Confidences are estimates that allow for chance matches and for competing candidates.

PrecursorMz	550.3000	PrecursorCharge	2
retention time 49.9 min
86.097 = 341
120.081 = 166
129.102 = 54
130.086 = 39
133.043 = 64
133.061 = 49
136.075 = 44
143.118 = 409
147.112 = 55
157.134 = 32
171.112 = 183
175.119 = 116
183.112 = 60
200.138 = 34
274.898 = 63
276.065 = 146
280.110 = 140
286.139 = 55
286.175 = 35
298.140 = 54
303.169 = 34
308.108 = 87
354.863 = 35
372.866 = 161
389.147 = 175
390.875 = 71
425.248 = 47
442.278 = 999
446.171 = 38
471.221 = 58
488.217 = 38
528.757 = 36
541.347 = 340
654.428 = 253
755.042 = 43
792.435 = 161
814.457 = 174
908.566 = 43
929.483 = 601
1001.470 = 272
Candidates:
- AVDC(cam)LVPIGR	99%
Modified residues: carbamidomethylation on C4; Theoretical neutral mass: 1098.5856 Da; Mass error: -0.1 ppm; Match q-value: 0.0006; Precursor neutral mass: 1098.585 Da; Order not fixed by the main ion series: A1-V2, P7-G9
Identified fragments:
| m/z | ion |
|---|---|
| 86.097 | immonium L/I |
| 133.043 | immonium C(cam) |
| 143.118 | a(2) |
| 171.112 | b(2) |
| 175.119 | y(1) |
| 276.065 | int DC(cam) |
| 286.139 | b(3) |
| 389.147 | int DC(cam)L |
| 425.248 | y(4)-17 |
| 442.278 | y(4) |
| 446.171 | b(4) |
| 488.217 | int VDC(cam)L |
| 541.347 | y(5) |
| 654.428 | y(6) |
| 814.457 | y(7) |
| 929.483 | y(8) |

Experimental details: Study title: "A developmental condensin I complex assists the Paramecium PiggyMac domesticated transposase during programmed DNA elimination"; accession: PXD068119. Organism of origin: Paramecium tetraurelia. Cleavage enzyme: trypsin. Instrument of acquisition: timsTOF Pro 2.